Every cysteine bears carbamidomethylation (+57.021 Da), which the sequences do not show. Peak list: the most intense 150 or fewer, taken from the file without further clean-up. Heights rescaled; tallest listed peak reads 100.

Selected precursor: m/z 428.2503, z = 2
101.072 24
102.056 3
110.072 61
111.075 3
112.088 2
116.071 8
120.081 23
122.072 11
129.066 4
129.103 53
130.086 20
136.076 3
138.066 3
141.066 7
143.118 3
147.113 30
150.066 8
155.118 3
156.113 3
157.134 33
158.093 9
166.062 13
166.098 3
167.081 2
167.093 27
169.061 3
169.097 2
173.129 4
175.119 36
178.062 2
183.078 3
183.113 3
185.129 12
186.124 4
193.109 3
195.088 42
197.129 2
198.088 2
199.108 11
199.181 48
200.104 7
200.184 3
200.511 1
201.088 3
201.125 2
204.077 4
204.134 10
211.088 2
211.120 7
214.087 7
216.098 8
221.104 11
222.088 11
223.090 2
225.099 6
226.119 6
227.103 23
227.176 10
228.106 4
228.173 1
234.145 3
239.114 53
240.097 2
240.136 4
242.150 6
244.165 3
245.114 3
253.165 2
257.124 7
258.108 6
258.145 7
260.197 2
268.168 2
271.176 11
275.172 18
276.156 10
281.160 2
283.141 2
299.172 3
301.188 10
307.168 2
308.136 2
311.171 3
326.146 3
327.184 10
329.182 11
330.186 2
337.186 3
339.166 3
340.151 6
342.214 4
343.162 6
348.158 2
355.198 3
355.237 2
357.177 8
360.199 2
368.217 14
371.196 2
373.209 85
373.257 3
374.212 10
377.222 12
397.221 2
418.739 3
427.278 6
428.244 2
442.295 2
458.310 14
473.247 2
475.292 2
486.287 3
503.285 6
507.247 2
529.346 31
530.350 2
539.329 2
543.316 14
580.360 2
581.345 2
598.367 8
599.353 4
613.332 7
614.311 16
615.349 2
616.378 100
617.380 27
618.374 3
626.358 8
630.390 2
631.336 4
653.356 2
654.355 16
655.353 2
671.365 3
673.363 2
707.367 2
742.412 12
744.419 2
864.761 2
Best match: LAQGLPEK
Certainty: 99%
Modifications: none | Chemical formula: C38H66N10O12 | Error: -0.1 ppm | Intensity explained: 25% | Bonds covered: 6 of 7 | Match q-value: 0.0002 | From protein: Cell wall biogenesis protein phosphatase Ssd1 (gul-1, Q1K842) | Residues: 958-965 | Residues the ladder does not order: G4-L5
Fragment annotation: y1 at 147.113, y2 at 276.156, y3 at 373.209, y5 at 543.316, y7 at 742.412, b2 at 185.129, y1-H2O at 129.103, y1-NH3 at 130.086, y2-H2O at 258.145, y3-H2O at 355.198, y6-H2O++ at 327.184, a2 at 157.134, internal AQG at 257.124, internal GLP at 268.168, internal QGL at 299.172, imm(Q) at 101.072, imm(E) at 102.056, y3 isotope at 374.212

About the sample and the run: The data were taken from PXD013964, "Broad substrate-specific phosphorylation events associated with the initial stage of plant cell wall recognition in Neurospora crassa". The sample originates from Neurospora crassa. Recorded for this sample: strain: FGSC 2489; genotype: wild type; medium: Vogel's salts, pre-grown on 2% sucrose; treatment: D-galacturonic acid + L-rhamnose; dose: 1 mM each; time: 2 minute. Peptides were generated by digestion with trypsin. Measured on Q Exactive.